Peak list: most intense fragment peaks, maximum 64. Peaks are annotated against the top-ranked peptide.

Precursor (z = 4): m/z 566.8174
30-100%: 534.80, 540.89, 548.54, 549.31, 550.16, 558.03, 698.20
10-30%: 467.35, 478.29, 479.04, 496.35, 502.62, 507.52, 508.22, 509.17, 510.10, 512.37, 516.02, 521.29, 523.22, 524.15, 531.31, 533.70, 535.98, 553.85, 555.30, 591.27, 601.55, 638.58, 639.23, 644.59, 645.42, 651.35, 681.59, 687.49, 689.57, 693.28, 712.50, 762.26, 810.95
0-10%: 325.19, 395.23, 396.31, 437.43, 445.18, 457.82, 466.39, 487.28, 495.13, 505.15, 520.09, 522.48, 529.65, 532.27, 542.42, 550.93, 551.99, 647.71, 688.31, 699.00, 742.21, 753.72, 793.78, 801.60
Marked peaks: 516.02 y5; 534.80 y10(2+); 698.20 y13(2+) +TLI; 540.89 y15(3+) +PQ; 558.03 b5; 742.21 b7 +SP
Assignment: DAEEISPQTLINIKPVQAAVK
Confidence: 0.99
Modified residues: none; Theoretical neutral mass: 2263.2424 Da; Mass error: -0.8 ppm; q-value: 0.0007; Protein match: DNA-directed RNA polymerase subunit beta (rpoB, A0A1M5ZRY5); Location: 466-486; Organism: Butyrivibrio fibrisolvens; Observed mass: 2263.240 Da; Stretches of unproven order: D1-I5, T9-I11, N12-V16, Q17-K21

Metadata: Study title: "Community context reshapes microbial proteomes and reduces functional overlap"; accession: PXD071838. Digestion protease: trypsin. For these spectra the fragmentation method was CID. Fragment masses are of low resolution, good to about 0.5 m/z.